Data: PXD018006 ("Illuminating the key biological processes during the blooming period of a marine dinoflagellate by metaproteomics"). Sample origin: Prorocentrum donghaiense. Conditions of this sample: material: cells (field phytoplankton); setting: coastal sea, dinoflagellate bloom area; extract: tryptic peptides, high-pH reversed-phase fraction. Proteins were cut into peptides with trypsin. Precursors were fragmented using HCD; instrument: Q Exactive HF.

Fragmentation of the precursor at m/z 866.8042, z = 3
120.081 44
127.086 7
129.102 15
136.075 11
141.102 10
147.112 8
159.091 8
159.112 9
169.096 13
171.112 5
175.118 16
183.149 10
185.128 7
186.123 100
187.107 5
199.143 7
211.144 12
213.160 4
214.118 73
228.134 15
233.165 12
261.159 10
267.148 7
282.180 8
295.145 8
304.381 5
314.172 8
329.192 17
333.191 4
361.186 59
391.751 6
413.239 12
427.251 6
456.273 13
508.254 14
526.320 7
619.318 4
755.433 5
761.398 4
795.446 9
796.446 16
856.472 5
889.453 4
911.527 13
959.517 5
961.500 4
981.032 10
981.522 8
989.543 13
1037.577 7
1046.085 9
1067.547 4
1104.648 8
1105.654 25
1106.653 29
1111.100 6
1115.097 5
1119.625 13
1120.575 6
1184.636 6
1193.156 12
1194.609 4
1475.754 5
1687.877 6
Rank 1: NVFFIGATNRPELLDEALLRPGR - 90%
Mods: none | Formula: C117H188N34O33 | Theoretical neutral mass: 2597.4078 Da | Mass error: -6.6 ppm | Explained intensity: 60% | Bond coverage: 8 of 22 | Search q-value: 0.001
Annotated peaks:
186.12: a2
214.12: b2
361.19: b3
120.08: imm(F)
329.19: y3
175.12: y1
508.25: b4
989.54: y18 2+
1119.63: y20 2+
456.27: y8 2+
233.17: int FI-CO
1193.16: y21 2+
261.16: int FI
981.03: y18-NH3 2+
1046.09: y19 2+
295.15: int FF
314.17: int EAL
1037.58: y19-NH3 2+
185.13: int AL
267.15: int FF-CO
391.75: y7 2+
427.25: int EALL
1184.64: y21-NH3 2+
1687.88: b15
1111.10: y20-NH3 2+
171.11: int IG
333.19: a3